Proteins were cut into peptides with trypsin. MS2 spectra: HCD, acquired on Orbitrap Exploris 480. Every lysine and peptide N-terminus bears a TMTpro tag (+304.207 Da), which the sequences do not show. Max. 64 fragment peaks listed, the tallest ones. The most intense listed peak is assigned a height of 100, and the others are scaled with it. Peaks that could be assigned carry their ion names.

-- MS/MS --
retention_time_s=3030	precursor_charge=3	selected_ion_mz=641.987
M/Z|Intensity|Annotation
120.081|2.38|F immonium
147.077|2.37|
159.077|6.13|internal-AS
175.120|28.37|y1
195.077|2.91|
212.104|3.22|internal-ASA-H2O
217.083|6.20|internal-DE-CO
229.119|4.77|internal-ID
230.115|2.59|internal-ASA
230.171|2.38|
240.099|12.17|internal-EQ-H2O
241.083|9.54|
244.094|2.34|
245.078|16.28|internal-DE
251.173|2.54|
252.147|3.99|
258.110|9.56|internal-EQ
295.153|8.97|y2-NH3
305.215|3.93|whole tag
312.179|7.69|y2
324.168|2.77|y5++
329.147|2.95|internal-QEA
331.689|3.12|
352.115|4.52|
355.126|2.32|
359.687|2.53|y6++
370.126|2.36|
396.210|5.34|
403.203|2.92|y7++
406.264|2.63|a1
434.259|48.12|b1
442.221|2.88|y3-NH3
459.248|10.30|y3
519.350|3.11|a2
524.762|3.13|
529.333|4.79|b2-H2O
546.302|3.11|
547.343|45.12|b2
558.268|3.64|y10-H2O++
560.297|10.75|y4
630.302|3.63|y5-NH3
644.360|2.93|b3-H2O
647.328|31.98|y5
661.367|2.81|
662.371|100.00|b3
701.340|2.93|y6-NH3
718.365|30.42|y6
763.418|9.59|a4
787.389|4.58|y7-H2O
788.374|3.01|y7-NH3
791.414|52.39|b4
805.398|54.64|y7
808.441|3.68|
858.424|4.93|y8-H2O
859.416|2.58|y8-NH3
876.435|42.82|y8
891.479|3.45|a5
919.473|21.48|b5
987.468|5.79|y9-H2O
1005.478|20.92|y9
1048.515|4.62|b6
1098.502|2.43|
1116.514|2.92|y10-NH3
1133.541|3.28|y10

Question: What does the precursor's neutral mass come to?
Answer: Taking the proton mass 1.00728 off the m/z and then multiplying by 3 gives 1922.939 Da.

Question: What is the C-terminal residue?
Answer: Arginine, symbol R.

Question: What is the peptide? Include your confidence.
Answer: EIDEQEASASTFHR, 99%

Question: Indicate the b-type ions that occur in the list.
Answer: b1, b2, b3, b4, b5 and b6.